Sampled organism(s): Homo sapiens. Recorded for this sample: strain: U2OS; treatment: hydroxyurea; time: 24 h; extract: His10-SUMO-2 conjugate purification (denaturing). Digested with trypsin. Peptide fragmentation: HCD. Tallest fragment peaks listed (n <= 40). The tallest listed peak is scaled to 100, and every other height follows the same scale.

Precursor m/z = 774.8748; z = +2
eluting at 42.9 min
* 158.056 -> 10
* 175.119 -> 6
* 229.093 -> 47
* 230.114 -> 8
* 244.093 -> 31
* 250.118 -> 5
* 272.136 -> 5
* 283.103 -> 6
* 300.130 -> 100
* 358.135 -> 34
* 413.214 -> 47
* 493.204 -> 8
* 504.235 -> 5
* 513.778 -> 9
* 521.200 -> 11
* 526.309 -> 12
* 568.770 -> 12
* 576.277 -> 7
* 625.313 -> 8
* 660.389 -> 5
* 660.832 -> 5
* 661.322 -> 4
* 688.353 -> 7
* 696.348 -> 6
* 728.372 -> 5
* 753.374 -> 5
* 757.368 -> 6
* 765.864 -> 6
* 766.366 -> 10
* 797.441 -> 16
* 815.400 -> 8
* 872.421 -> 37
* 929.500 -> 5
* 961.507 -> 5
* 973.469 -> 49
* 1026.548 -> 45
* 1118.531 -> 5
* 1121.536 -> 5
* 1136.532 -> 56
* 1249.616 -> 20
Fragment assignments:
158.06 → b1+
175.12 → y1+
229.09 → b2+
272.14 → a3+
283.10 → b3-NH3+
300.13 → b3+
413.21 → b4+
526.31 → y4+
568.77 → y10++
576.28 → b5+
625.31 → y11++
660.83 → y12++
696.35 → y13++
728.37 → y6+
765.86 → prec-H2O++
766.37 → prec-NH3++
815.40 → y7+
872.42 → y8+
973.47 → y9+
1118.53 → y10-H2O+
1136.53 → y10+
1249.62 → y11+
Best candidate: (carb)-NAALYTGSSDHTIR - 0.99
Modifications: carbamylation on the N-terminus | Calculated mass: 1547.7328 Da | Share of listed intensity explained: 69% | Cleavages seen: 10 of 13 | From protein: Zinc finger protein 106 (ZNF106, Q9H2Y7) | Location: 1586-1599 | Order not fixed by the main ion series: S9-D10, H11-I13